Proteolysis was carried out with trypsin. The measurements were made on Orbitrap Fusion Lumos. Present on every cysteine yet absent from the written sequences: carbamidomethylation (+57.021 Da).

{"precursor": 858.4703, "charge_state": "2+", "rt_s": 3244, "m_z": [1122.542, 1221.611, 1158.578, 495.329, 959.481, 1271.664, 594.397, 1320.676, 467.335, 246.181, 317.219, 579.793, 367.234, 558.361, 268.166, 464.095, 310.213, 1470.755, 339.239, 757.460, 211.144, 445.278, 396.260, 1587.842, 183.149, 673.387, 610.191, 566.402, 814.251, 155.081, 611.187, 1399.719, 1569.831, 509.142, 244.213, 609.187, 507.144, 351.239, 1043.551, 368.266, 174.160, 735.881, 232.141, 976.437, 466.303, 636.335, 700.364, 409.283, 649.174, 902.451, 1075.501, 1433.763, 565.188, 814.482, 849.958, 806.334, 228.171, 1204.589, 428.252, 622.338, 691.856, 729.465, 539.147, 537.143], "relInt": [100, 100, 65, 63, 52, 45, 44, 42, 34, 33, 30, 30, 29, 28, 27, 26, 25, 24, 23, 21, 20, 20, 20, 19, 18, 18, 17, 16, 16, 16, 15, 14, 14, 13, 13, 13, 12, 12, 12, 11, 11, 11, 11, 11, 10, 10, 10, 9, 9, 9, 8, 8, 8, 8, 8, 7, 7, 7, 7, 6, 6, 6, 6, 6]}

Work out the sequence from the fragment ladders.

The 2+ precursor at m/z 858.4703 corresponds to a neutral mass of 1714.926 Da.

y series, reading in from the C-terminus, initial value water plus a proton (19.018):
y2 246.181: +227.163 = possibly K + V
y3 317.219: +71.038 = A
y4 445.278: +128.059 = Q
y5 558.361: +113.083 = L/I
y6 673.387: +115.026 = D
y8 902.451: +229.064 = possibly D + N
y9 959.481: +57.030 = G
y10 1122.542: +163.061 = Y
y11 1221.611: +99.069 = V
y12 1320.676: +99.065 = V
y13 1433.763: +113.087 = L/I
y15 1587.842: +154.079 = possibly G + P
Going from the last y ion to the whole peptide (MH+): 128.09 = K

b ions, from the N-terminus, starting at a proton (1.007):
b 396.260: +395.253 = unidentified residues
b 495.329: +99.069 = V
b 594.397: +99.068 = V
b 757.460: +163.063 = Y
b 814.482: +57.022 = G
b 1043.551: +229.069 = possibly D + N
b 1158.578: +115.027 = D
b 1271.664: +113.086 = L/I
b 1399.719: +128.055 = Q
b 1470.755: +71.036 = A
b 1569.831: +99.076 = V
Whole peptide (MH+, less water) minus the last b ion: 128.09 = K

Sequence with mass gaps: K<154.079>LVVYG<229.069>DLQAVK. Mass does not tell L from I, so L stands for either.

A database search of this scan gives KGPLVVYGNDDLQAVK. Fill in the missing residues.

GP weighs 154.074, for the gap of 154.079.
ND weighs 229.070, for the gap of 229.069.
Total: 1714.925 Da calculated, 1714.926 Da from the precursor.

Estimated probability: 99%
Interpreted peaks:
* 246.181 = y2
* 317.219 = y3
* 445.278 = y4
* 558.361 = y5
* 673.387 = y6
* 902.451 = y8
* 959.481 = y9
* 1122.542 = y10
* 1221.611 = y11
* 1320.676 = y12
* 1433.763 = y13
* 1587.842 = y15
* 396.260 = b4
* 495.329 = b5
* 594.397 = b6
* 757.460 = b7
* 814.482 = b8
* 1043.551 = b10
* 1158.578 = b11
* 579.793 = b11++
* 1271.664 = b12
* 636.335 = b12++
* 1399.719 = b13
* 700.364 = b13++
* 1470.755 = b14
* 735.881 = b14++
* 1569.831 = b15
* 228.171 = y2-H2O
* 428.252 = y4-NH3
* 1204.589 = y11-NH3
* 691.856 = b13-NH3++
* 368.266 = a4
* 467.335 = a5
* 566.402 = a6
* 729.465 = a7
* 849.958 = prec-NH3++
* 155.081 = int(GP)
* 183.149 = int(PL-CO)
* 211.144 = int(PL)
* 268.166 = int(GPL)
* 310.213 = int(PLV)
* 367.234 = int(GPLV)
* 409.283 = int(PLVV)